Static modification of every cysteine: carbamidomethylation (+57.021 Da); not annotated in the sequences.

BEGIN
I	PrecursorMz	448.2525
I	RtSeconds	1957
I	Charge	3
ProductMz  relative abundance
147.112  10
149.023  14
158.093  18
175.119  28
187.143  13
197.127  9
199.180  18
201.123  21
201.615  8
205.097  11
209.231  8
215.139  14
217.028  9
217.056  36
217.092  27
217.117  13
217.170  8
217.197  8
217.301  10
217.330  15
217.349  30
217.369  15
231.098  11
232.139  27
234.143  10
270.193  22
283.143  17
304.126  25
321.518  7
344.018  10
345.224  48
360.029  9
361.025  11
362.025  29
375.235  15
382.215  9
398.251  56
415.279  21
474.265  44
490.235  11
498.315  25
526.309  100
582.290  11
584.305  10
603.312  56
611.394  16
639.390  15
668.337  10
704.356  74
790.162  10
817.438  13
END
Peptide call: RIQQLTEELGR
Conf.: secure
PTMs: none
Molecular formula: C56H99N19O19
Mass error: -0.6 ppm
Intensity explained: 54%
Bonds covered: 9 of 10
Protein match: Nucleoprotein TPR (TPR, A0AAA9T4R9)
Position in protein: 1441-1451
Organism: Bos taurus
Residues the ladder does not order: R1-I2
Matched peaks:
* 158.093 = y1-NH3
* 175.119 = y1
* 187.143 = int. LT-CO
* 197.127 = int. LT-H2O
* 215.139 = int. LT
* 231.098 = int. TE
* 232.139 = y2
* 270.193 = b2
* 345.224 = y3
* 398.251 = b3
* 474.265 = y4
* 498.315 = a4
* 526.309 = b4
* 603.312 = y5
* 639.390 = b5
* 704.356 = y6
* 817.438 = y7

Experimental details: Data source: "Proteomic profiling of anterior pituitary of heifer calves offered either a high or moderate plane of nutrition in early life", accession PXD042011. Taxonomy: Bos taurus. The sample: material: anterior pituitary; treatment: high plane of nutrition; time: 21 weeks of age. Enzyme: trypsin. Instrument: Q Exactive HF, HCD.